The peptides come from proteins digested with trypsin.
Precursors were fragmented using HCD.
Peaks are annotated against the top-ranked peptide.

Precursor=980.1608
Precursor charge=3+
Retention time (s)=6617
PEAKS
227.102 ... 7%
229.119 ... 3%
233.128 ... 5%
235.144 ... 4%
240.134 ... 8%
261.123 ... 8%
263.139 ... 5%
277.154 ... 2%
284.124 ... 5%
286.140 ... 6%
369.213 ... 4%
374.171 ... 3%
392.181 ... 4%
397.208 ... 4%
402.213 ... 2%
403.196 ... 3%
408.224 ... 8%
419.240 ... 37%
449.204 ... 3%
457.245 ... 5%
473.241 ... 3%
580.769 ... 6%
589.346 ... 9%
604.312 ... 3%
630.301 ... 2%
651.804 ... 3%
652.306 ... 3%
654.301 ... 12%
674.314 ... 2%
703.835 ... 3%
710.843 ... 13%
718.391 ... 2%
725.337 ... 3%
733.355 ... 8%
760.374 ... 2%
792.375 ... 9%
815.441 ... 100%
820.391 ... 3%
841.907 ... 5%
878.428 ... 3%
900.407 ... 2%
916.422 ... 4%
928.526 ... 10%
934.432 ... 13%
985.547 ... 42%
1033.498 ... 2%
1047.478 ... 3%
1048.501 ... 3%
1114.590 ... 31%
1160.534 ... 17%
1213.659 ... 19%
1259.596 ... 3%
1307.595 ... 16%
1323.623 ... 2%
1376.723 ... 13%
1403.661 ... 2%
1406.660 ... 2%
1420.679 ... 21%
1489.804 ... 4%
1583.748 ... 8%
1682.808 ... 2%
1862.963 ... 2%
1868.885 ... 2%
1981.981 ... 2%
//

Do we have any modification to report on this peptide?
Yes; carbamylation on the N-terminus.

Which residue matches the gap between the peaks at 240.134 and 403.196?
The separation is 163.062, consistent with tyrosine (Y) at residue mass 163.063.

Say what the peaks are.
int. PE 227.102, int. VE 229.119, int. PY-CO 233.128, int. YV-CO 235.144, b2 240.134, int. PY 261.123, int. YV 263.139, int. LY 277.154, int. PEG 284.124, int. VEG 286.140, int. PEF 374.171, int. YVE 392.181, int. EGLP 397.208, y3-NH3 402.213, b3 403.196, y7++ 408.224, y3 419.240, int. YVEG 449.204, int. PYPV 457.245, int. PVFE 473.241, y5 589.346, int. PYPVF 604.312, int. PVFESN 674.314, y6 718.391, int. PYPVFE 733.355, y7 815.441, y8 928.526, y9 985.547, y10 1114.590, y11 1213.659, y12 1376.723, y13 1489.804, y16 1862.963

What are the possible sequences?
#1 (carb)-VPYPVFESNPEFLYVEGLPEGIPFR, 0.99

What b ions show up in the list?
b2 and b3.

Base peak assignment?
Ion: y7. m/z: 815.441. Corresponds to the last 7 residues (PEGIPFR), charge 1+.

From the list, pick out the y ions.
y3, y5, y6, y7, y8, y9, y10, y11, y12, y13 and y16.